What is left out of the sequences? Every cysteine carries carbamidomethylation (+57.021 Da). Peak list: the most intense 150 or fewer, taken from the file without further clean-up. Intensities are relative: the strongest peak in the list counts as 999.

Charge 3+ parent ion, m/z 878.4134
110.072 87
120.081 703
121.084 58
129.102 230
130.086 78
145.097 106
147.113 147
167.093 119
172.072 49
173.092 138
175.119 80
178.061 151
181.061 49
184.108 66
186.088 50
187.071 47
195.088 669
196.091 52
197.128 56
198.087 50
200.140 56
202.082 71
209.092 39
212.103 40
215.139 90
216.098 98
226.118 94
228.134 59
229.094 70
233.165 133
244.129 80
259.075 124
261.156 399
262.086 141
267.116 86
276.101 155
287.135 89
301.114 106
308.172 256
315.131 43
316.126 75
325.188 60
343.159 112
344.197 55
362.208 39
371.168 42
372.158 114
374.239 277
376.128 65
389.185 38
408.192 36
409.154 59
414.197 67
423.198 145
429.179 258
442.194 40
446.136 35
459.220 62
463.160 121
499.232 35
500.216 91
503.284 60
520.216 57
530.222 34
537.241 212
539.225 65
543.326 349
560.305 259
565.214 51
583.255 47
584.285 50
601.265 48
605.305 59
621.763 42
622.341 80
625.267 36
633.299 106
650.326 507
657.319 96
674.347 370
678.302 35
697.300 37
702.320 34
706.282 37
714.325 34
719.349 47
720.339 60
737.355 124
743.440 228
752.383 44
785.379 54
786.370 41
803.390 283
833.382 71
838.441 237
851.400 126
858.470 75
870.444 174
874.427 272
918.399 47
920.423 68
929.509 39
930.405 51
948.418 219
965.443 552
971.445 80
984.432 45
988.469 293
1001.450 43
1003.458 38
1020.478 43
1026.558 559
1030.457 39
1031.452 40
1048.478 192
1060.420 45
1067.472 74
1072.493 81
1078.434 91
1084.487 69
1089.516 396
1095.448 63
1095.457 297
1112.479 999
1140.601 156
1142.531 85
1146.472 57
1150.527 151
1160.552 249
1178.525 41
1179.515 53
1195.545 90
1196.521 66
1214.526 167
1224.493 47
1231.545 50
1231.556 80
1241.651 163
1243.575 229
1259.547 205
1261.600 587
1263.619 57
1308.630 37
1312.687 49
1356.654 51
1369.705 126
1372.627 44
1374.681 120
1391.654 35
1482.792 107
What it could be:
* GHLDNISNNM[Oxidation]FITATNAENGELNK: very strong, 99%
Chemical formula: C109H173N33O41S
Monoisotopic mass: 2632.2187 Da
Precursor error: -0.1 ppm
Intensity explained: 65%
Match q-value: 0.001
Observed mass: 2632.218 Da
Annotation:
- y1, 147.113
- y2, 261.156
- y3, 374.239
- y4, 503.284
- y5, 560.305
- y6, 674.347
- y7, 803.390
- y8, 874.427
- y9, 988.469
- y10, 1089.516
- y11, 1160.552
- y12, 1261.600
- y13, 1374.681
- b2, 195.088
- b3, 308.172
- b4, 423.198
- b4^2+, 212.103
- b5, 537.241
- b6, 650.326
- b7, 737.355
- b8, 851.400
- b9, 965.443
- b10, 1112.479
- b11, 1259.547
- b12, 1372.627
- y1-H2O, 129.102
- y1-NH3, 130.086
- y2-NH3, 244.129
- y6-NH3, 657.319
- y7-H2O, 785.379
- y7-NH3, 786.370
- y9-NH3, 971.445
- y10-NH3, 1072.493
- b5-NH3, 520.216
- b6-NH3, 633.299
- b7-H2O, 719.349
- b8-H2O, 833.382
- b9-NH3, 948.418
- b10-CH4SO, 1048.478
- b10-NH3, 1095.448
- b11-CH4SO, 1195.545
- b11-NH3^2+, 621.763
- b12-CH4SO, 1308.630
- b12-NH3^2+, 678.302
- b22-NH3^2+, 1178.525
- a2, 167.093
- a10, 1084.487
- a11, 1231.556
- int(TA-CO), 145.097
- int(NG), 172.072
- int(TA), 173.092
- int(NA), 186.088
- int(GE), 187.071
- int(IT-H2O), 197.128
- int(TN-H2O), 198.087
- int(NI-CO), 200.140
- int(SN), 202.082
- int(IT), 215.139
- int(TN), 216.098
- int(NI), 228.134
- int(NN), 229.094
- int(NM[Oxidation]), 262.086
- int(ATN), 287.135
- int(ENG), 301.114
- int(NAE), 315.131
- int(SNN), 316.126
- int(LDN), 343.159
- int(FIT-H2O), 344.197
- int(FIT), 362.208
- int(NNM[Oxidation]), 376.128
- int(M[Oxidation]FI), 408.192
- int(NM[Oxidation]F), 409.154
- int(NGEL), 414.197
- int(SNNM[Oxidation]), 463.160
- immonium H, 110.072
- immonium F, 120.081
- immonium F 13C, 121.084
- b2 13C, 196.091

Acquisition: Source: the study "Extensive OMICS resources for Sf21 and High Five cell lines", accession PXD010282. Species listed for the study: Spodoptera frugiperda and Trichoplusia ni. Sample conditions: strain: Sf21; material: cells; extract: tryptic peptides, high pH reversed-phase prefractionated; method: MaxQuant Andromeda peak list, HCD FTMS. Digestion enzyme: trypsin. The software merged each recognised isotope cluster into one peak at charge 1.